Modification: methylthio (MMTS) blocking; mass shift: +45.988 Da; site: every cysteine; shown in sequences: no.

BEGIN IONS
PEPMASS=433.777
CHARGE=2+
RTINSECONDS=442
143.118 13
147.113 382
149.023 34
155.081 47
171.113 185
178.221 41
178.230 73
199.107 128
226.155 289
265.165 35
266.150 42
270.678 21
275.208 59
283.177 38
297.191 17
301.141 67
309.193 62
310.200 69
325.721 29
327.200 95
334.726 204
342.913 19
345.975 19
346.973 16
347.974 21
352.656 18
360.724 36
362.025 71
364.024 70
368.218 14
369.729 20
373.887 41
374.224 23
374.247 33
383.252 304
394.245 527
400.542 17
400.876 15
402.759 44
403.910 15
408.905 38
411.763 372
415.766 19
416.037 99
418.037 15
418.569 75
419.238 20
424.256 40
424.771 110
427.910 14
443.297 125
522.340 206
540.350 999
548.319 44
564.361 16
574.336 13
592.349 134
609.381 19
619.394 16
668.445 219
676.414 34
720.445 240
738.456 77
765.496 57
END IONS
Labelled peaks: y1 147.113; a2 171.113; b2 199.107; int(PK) 226.155; int(PPA) 266.150; y5(2+) 270.678; y2 275.208; int(PAK) 297.191; b3-H2O 309.193; b3 327.200; y6(2+) 334.726; b7(2+) 360.724; y7(2+) 383.252; int(KPPA) 394.245; b4 424.256; precursor-H2O(2+) 424.771; y4 443.297; y5 540.350; b6-H2O 574.336; b6 592.349; int(PKPPAK) 619.394; y6 668.445; b7 720.445; y7 765.496
Candidates:
1) TPKPPAKK [99%]
Theoretical neutral mass: 865.5385 Da; Taxon: Mus musculus; Order not fixed by the main ion series: P5-A6

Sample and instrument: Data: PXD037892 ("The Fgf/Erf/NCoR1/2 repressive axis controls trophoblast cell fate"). This sample is of Mus musculus origin. The sample: strain: TSGFP trophoblast stem cell line; material: trophoblast stem cells; genotype: Tbl1x-3xFlag overexpression; treatment: PD0325901; dose: 3 µM; extract: anti-FLAG co-immunoprecipitation of nuclear extract, on-bead digest; method: Orbitrap Fusion Lumos. Proteolytic enzyme: trypsin. The method of fragmentation was HCD.